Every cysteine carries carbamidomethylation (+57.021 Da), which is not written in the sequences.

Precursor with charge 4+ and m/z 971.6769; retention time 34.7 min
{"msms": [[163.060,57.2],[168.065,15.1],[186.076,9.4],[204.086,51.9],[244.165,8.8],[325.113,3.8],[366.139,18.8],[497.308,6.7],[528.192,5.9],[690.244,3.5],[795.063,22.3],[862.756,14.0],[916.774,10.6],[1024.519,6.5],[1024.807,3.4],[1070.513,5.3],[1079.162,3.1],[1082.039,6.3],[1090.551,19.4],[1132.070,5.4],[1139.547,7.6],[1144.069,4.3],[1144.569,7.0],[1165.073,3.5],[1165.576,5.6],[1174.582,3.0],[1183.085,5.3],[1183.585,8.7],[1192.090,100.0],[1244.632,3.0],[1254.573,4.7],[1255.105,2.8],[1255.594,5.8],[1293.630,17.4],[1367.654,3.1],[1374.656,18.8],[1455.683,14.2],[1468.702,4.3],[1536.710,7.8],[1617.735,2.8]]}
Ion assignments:
244.165 → y2 +PK
497.308 → y5 +GPV
1024.519 → y9
1139.547 → y10 +D
1254.573 → y11 +D
1367.654 → y12 +L
1468.702 → y13 +T
168.065 → oxonium HexNAc-2H2O
186.076 → oxonium HexNAc-H2O
204.086 → oxonium HexNAc
366.139 → oxonium HexHexNAc
528.192 → oxonium Hex2HexNAc
795.063 → Y1+++
862.756 → Y2+++
916.774 → Y3+++
1024.807 → Y5+++
1090.551 → Y0++
1192.090 → Y1++
1293.630 → Y2++
1374.656 → Y3++
1455.683 → Y4++
1536.710 → Y5++
Suggested sequence: GGKLEN(+1702.58)LTLDDNHFEGPVPK as its M+1 isotope - 0.90
Modified residues: an N-glycan of composition HexNAc2Hex8 on N6
Explained intensity: 73%
Backbone bonds with an ion: 7 of 19
Measured neutral mass: 3882.678 Da (M+1 peak)

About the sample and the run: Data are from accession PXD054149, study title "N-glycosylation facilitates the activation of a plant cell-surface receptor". The sample derives from Arabidopsis thaliana. Proteins were subjected to digestion with trypsin. Run on Orbitrap Fusion Lumos, fragmented with HCD.